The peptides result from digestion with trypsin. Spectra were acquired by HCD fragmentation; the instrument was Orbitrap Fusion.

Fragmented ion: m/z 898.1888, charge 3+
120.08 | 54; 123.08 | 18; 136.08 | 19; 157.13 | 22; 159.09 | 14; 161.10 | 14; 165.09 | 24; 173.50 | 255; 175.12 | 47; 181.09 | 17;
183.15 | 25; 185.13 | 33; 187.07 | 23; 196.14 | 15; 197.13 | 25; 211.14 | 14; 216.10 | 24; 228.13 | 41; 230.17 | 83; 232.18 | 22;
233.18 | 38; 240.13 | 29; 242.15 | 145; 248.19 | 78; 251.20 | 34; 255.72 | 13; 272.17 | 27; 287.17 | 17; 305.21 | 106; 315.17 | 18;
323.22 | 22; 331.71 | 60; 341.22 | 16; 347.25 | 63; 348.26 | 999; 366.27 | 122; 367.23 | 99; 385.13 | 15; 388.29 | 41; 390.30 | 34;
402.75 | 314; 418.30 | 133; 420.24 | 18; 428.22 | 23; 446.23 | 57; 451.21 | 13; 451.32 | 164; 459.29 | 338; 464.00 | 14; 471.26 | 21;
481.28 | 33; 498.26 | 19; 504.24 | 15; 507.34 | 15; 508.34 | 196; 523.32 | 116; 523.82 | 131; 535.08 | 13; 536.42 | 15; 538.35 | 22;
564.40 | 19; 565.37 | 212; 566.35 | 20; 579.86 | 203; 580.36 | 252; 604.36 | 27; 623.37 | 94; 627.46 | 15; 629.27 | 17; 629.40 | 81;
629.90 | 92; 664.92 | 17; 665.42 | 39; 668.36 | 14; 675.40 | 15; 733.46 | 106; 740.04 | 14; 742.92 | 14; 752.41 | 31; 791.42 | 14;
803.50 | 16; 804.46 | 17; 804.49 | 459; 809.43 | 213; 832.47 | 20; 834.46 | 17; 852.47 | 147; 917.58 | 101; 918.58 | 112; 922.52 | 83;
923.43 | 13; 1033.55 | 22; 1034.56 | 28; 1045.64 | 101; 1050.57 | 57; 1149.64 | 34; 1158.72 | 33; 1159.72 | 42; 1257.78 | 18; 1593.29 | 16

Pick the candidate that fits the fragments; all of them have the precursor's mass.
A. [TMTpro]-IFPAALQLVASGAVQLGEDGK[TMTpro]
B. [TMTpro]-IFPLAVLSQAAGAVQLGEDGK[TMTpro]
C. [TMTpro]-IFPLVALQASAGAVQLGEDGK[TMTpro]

A fits best.

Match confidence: very strong
Peaks accounted for:
mz,ion
120.08,imm. F
216.10,internal ASG
228.13,internal GAV
240.13,internal PAA
305.21,intact tag
315.17,internal VASG
341.22,internal QLV
390.30,a1
418.30,b1
451.32,y1
481.28,internal PAALQ
508.34,y2
565.37,b2
623.37,y3
733.46,b4
752.41,y4
791.42,y5-H2O
804.49,b5
809.43,y5
917.58,b6
918.58,b6 iso1
922.52,y6
1033.55,y7-NH3
1034.56,y7-NH3 iso1
1045.64,b7
1050.57,y7
1149.64,y8
1158.72,b8
1159.72,b8 iso1
1257.78,b9